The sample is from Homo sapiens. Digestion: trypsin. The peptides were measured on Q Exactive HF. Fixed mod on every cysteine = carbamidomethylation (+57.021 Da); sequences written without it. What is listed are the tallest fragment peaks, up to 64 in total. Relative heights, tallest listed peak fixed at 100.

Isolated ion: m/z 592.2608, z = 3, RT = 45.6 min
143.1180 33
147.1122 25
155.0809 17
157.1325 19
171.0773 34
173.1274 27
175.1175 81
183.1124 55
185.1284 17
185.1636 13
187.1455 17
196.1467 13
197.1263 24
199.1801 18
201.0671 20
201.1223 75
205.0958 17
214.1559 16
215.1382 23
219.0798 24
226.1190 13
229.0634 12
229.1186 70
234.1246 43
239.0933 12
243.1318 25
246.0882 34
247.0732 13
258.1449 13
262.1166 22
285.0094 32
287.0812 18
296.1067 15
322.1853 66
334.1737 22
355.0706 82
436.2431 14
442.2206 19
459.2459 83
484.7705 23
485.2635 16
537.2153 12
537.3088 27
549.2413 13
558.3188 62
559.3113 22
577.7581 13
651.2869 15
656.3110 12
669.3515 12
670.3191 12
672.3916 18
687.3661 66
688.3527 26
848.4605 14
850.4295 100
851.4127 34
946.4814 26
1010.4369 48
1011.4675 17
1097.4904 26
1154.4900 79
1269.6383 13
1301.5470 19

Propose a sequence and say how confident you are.
LDMNFGSCYEVHFR, firm, 99%

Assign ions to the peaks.
| m/z | ion |
|---|---|
| 850.4295 | y6 |
| 459.2459 | y3 |
| 175.1175 | y1 |
| 1154.4900 | y9 |
| 201.1223 | a2 |
| 229.1186 | b2 |
| 687.3661 | y5 |
| 322.1853 | y2 |
| 558.3188 | y4 |
| 1010.4369 | y7 |
| 234.1246 | int(NF-CO) |
| 246.0882 | int(MN) |
| 1097.4904 | y8 |
| 219.0798 | int(DM-CO) |
| 262.1166 | int(NF) |
| 442.2206 | y3-NH3 |
| 205.0958 | int(FG) |
| 651.2869 | y10++ |
| 577.7581 | y9++ |
| 247.0732 | int(DM) |
| 549.2413 | y8++ |
| 670.3191 | y5-NH3 |
| 669.3515 | y5-H2O |

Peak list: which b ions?
b2.

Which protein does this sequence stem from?
Kunitz-type protease inhibitor 4 (SPINT4, Q6UDR6), residues 43 to 56.